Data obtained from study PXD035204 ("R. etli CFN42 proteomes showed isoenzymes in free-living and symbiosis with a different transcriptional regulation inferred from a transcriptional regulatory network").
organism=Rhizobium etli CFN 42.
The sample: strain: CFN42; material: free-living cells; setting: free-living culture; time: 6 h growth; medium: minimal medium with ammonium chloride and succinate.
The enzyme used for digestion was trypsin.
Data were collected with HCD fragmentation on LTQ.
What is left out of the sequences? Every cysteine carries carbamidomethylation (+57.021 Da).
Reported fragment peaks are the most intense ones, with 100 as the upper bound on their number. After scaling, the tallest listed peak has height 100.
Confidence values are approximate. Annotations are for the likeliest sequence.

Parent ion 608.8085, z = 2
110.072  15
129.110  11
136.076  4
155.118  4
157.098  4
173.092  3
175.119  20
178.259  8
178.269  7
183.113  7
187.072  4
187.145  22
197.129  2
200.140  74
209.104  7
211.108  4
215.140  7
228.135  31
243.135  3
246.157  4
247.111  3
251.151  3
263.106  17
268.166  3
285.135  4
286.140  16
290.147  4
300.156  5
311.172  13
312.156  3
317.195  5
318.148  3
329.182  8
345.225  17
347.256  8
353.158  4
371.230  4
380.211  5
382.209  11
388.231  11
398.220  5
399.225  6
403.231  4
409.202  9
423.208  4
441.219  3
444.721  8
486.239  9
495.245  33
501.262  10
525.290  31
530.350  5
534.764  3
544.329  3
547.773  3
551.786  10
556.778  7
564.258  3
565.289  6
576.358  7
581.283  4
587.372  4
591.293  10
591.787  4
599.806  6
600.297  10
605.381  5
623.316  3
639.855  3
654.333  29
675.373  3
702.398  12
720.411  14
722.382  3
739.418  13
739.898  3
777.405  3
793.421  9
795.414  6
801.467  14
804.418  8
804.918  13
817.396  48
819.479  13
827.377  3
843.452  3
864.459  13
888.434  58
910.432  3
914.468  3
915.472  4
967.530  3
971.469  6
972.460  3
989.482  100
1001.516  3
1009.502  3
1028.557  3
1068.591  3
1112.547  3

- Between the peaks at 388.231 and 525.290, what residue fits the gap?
  The gap is 137.059, which matches histidine (H), residue mass 137.059.

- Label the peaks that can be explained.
  175.119	y1 +R
246.157	y2 +A
317.195	y3 +A
388.231	y4 +A
525.290	y5 +H
654.333	y6 +E
817.396	y7 +Y
409.202	y7(2+)
888.434	y8 +A
444.721	y8(2+)
989.482	y9 +T
495.245	y9(2+)
551.786	y10(2+) +L
228.135	b2 +NL
329.182	b3 +T
971.469	b9
486.239	b9(2+)
972.460	y9-NH3
211.108	b2-NH3
311.172	b3-H2O
312.156	b3-NH3
382.209	b4-H2O
200.140	a2
599.806	prec-H2O(2+)
600.297	prec-NH3(2+)
173.092	internal TA
187.145	internal LT-CO
197.129	internal LT-H2O
209.104	internal HA
215.140	internal LT
110.072	immonium H
136.076	immonium Y

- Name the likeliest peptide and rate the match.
  1. NLTAYEHAAAR [confident, 99%]

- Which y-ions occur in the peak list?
  y1, y2, y3, y4, y5, y6, y7, y8, y9 and y10.